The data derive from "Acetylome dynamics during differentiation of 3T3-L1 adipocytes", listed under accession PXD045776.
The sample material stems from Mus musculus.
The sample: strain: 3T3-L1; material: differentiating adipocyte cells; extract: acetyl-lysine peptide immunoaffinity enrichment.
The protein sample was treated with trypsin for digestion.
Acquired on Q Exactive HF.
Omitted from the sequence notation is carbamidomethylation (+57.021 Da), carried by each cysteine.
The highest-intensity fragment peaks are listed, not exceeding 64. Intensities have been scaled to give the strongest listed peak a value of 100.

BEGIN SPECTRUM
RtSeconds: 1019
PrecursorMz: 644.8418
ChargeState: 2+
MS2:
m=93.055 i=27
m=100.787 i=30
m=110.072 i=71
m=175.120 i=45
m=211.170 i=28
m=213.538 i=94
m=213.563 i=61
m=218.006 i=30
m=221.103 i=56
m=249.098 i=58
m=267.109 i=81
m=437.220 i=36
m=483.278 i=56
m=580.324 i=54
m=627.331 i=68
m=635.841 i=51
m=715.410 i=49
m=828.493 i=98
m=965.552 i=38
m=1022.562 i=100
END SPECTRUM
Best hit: EHGHLEK[Acetyl]LQR, 0.99
Calculated mass: 1287.6684 Da
Mass error: +0.5 ppm
Matched intensity: 65%
Backbone bonds with an ion: 7 of 9
From protein: Acetoacetyl-CoA synthetase (Aacs, Q9D2R0)
Position in protein: 216-225
Precursor neutral mass: 1287.669 Da
Assignments:
m/z 110.072: imm(H)
m/z 175.120: y1
m/z 249.098: b2-H2O
m/z 267.109: b2
m/z 437.220: b7^2+
m/z 483.278: y7^2+
m/z 580.324: y9^2+
m/z 635.841: prec-H2O^2+
m/z 715.410: y5
m/z 828.493: y6
m/z 965.552: y7
m/z 1022.562: y8